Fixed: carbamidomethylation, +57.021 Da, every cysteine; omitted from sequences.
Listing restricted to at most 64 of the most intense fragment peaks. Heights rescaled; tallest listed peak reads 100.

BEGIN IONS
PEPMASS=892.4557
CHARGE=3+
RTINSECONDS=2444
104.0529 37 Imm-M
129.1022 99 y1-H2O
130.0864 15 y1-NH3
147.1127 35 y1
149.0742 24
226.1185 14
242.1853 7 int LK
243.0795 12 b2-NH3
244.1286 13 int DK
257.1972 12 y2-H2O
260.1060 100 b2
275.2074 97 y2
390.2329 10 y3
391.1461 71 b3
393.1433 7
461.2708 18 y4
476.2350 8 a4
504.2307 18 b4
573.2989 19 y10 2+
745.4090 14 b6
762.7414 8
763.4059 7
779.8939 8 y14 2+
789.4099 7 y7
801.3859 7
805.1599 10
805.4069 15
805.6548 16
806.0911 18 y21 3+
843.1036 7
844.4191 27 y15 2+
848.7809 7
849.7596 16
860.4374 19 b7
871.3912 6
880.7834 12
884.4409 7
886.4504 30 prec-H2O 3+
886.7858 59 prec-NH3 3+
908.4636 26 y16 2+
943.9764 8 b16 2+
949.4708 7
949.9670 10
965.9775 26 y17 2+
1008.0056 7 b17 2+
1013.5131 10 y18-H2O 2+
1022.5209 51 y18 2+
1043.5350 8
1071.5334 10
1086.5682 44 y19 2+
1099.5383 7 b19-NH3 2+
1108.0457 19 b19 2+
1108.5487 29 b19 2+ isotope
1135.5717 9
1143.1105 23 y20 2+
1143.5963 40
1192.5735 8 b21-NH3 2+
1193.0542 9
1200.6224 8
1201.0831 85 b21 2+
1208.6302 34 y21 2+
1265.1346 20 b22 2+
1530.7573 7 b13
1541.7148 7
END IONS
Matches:
1. MQMLKLDKENAIDRAEQAEADKK (50%)
2. MQMLKLDKENALDRAEQAEADKK (50%)
The sequence fits with Ile and with Leu.
Observed mass: 2674.345 Da

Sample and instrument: The analysed material came from Homo sapiens. Deep proteome mapping of normal healthy human ureter tissue. Whole-tissue protein extract was prefractionated by OFFGel isoelectric focusing into 12 fractions, each digested and analysed separately, and the resulting proteome was compared qualitatively with urine, urinary exosome, kidney, bladder and prostate databases. Sample conditions: run type: fraction series; material: ureter tissue; clinical group: healthy; extract: whole tissue protein extract, OFFGel isoelectric focusing prefractionation, tryptic digest; method: Q Exactive, 120 min reversed-phase gradient, DDA; fraction: OFFGel fraction 2. Protease: trypsin. Fragmented using HCD.